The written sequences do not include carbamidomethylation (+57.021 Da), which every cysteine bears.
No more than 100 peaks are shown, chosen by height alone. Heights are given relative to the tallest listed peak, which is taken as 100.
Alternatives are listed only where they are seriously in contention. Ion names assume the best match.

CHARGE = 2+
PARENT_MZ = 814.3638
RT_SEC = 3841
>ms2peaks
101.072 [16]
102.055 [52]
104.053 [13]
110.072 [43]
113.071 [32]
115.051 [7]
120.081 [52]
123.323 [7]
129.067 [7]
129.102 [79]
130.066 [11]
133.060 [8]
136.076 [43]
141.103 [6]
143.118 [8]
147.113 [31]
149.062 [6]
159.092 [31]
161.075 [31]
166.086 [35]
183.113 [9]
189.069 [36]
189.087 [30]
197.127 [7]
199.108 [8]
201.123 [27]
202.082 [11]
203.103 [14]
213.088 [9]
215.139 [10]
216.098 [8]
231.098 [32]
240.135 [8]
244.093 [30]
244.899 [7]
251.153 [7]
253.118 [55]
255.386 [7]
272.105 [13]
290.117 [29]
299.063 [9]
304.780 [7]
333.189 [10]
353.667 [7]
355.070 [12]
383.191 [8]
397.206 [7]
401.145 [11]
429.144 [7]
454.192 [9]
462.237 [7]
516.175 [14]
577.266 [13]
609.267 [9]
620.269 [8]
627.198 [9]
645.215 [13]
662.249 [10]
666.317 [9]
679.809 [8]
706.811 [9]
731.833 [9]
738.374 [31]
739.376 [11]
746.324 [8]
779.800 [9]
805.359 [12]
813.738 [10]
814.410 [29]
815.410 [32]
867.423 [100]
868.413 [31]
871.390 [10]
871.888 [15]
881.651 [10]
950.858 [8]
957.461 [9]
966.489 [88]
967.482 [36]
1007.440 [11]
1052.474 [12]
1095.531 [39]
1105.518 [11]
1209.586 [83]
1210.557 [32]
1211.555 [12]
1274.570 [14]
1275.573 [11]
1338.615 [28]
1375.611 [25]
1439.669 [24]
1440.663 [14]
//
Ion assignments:
166.09	y1
253.12	y2
738.37	y6
867.42	y7
966.49	y8
1095.53	y9
1209.59	y10
1338.62	y11
1439.67	y12
189.07	b2
290.12	b3
662.25	b6
1274.57	b11
1375.61	b12
731.83	b13^2
272.11	b3-H2O
401.15	b4-H2O
516.18	b5-NH3
645.22	b6-NH3
161.08	a2
805.36	p-H2O^2
189.09	internal-TS
197.13	internal-LT-H2O
203.10	internal-TE-CO
213.09	internal-TE-H2O
215.14	internal-LT
216.10	internal-EN-CO
231.10	internal-TE
244.09	internal-EN
102.06	E immonium
104.05	M immonium
120.08	F immonium
739.38	y6 M+1
1275.57	b11 M+1
1440.66	y12 M+1
Proposed peptides:
#1 GMTENEVEDRLTSF | 0.99
Modifications: none
Mass error: -4.0 ppm
Share of listed intensity explained: 54%
From protein: Cullin-2 (CUL2, Q13617)
Residues: 405-418
Taxon: Homo sapiens
Residues whose order the peaks leave open: G1-M2, D9-L11

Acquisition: This sample is of Homo sapiens origin. Sample conditions: extract: K-GG peptide immunoprecipitation; treatment: none. Method used for fragmentation: HCD.